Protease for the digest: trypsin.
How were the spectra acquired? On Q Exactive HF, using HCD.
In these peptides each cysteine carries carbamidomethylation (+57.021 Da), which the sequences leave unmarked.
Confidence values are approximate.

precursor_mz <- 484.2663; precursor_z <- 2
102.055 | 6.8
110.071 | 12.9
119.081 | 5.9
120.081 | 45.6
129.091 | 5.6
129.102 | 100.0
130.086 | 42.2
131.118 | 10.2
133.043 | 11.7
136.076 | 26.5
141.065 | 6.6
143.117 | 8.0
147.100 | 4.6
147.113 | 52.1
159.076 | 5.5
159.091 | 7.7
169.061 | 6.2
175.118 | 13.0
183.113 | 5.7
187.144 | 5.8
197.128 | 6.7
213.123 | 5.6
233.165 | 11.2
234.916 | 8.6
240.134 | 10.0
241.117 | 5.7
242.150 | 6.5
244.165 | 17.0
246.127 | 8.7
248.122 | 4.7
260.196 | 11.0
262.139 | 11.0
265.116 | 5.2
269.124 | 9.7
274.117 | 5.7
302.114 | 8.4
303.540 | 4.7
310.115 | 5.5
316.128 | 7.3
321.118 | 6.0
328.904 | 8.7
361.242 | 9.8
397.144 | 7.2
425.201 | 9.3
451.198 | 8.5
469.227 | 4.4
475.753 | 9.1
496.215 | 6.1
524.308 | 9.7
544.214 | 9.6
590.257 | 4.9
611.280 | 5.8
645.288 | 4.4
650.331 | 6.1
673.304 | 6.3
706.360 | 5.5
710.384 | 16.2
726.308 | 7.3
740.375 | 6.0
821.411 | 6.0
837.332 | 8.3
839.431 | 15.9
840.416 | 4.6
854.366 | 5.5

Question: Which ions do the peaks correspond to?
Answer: 147.113 y1 +K; 260.196 y2 +L; 361.242 y3 +T; 524.308 y4 +Y; 710.384 y5 +W; 839.431 y6 +E; 821.411 b6; 129.102 y1-H2O; 130.086 y1-NH3; 240.134 b2-H2O; 241.117 b2-NH3; 590.257 b4-NH3; 475.753 precursor-NH3^2; 451.198 WYT internal; 102.055 Imm-E; 136.076 Imm-Y; 159.091 Imm-W

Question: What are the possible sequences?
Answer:
1. KEWYTLK (almost certain, 99%)

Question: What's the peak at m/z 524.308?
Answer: Ion y4 is the peak at m/z 524.308: the last 4 residues (YTLK), charge 1+.

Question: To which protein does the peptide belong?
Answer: 40S ribosomal protein S1 (H312_01380, A0A059F1W5), residues 16 to 22.